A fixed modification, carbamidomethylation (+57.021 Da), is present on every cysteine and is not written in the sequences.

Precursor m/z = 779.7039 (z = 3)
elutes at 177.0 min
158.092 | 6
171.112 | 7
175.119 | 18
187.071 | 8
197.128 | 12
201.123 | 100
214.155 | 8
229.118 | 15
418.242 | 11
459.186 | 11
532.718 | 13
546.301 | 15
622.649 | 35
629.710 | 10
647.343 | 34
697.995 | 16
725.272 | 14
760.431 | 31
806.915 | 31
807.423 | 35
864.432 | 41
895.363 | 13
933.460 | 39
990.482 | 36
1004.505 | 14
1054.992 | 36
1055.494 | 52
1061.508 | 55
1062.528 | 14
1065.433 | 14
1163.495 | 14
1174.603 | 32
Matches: no reliable match
Measured neutral mass: 2336.090 Da

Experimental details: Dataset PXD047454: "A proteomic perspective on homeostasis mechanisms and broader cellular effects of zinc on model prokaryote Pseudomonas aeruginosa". The specimen is from Pseudomonas aeruginosa PAO1. The sample: material: cells; medium: M9 minimal medium; time: 16 h (mid-log phase). The peptides come from proteins digested with trypsin. Tandem mass spectra were obtained on Q Exactive.